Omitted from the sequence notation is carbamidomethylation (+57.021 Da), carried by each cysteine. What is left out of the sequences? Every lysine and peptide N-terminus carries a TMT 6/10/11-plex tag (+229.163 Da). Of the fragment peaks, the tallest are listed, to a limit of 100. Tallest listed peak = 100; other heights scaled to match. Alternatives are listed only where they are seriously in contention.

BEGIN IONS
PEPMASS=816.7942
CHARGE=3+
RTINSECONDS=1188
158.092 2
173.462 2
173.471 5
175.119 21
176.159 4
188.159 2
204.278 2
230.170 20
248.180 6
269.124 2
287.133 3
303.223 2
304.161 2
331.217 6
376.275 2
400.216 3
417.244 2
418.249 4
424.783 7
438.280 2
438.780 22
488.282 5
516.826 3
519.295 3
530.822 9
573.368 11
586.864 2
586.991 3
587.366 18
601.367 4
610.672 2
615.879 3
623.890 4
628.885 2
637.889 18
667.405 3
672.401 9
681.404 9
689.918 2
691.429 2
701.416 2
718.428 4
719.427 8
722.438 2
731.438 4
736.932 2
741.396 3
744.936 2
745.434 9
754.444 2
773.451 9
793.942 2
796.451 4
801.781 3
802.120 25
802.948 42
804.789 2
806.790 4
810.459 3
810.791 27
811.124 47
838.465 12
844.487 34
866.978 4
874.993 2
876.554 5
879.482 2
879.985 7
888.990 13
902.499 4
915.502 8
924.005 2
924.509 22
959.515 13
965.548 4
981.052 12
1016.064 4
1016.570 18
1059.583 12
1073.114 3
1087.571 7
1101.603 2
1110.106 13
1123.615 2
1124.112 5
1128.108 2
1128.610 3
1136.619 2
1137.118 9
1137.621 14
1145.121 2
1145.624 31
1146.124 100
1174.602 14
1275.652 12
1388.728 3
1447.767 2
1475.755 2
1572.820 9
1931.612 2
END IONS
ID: TSTKPSLTSQDATALALER
Posterior probability: 99%
PTMs: only the fixed ones; Molecular formula: C99[13C]8H184N26[15N]2O36; Calculated monoisotopic mass: 2447.3637 Da; Precursor mass error: -1.2 ppm; Matched intensity: 62%; Bonds covered: 18 of 18; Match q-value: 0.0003; Protein: GST N-terminal domain-containing protein (CTHT_0051910, G0SDI5); Residues: 124-142; Organism: Chaetomium thermophilum; Observed mass: 2447.361 Da
What each peak is: 175.12 (y1), 304.16 (y2), 417.24 (y3), 488.28 (y4), 601.37 (y5), 672.40 (y6), 773.45 (y7), 844.49 (y8), 959.52 (y9), 1087.57 (y10), 1174.60 (y11), 1275.65 (y12), 1388.73 (y13), 1475.76 (y14), 1572.82 (y15), 965.55 (y16²⁺), 1016.06 (y17²⁺), 1059.58 (y18²⁺), 331.22 (b1), 418.25 (b2), 519.30 (b3), 876.55 (b4), 438.78 (b4²⁺), 530.82 (b6²⁺), 587.37 (b7²⁺), 637.89 (b8²⁺), 681.40 (b9²⁺), 745.43 (b10²⁺), 802.95 (b11²⁺), 838.47 (b12²⁺), 888.99 (b13²⁺), 924.51 (b14²⁺), 981.05 (b15²⁺), 1016.57 (b16²⁺), 1073.11 (b17²⁺), 1137.62 (b18²⁺), 158.09 (y1-NH3), 287.13 (y2-NH3), 400.22 (y3-NH3), 628.89 (b8-H2O²⁺), 793.94 (b11-H2O²⁺), 879.99 (b13-H2O²⁺), 915.50 (b14-H2O²⁺), 303.22 (a1), 810.79 (precursor-H2O³⁺), 811.12 (precursor-NH3³⁺), 230.17 (tag ion)

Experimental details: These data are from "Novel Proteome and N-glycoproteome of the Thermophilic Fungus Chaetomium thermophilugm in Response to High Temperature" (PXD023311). The material is from Thermochaetoides thermophila. Sample conditions: strain: CGMCC 3.17990; material: mycelium; medium: CCM medium; time: 3 days growth; temperature: 30, 50 and 55 °C mixed in one TMT set; fraction: 8. Protein digestion was performed with trypsin. Mass spectrometer: Q Exactive Plus. Fragmentation method: HCD.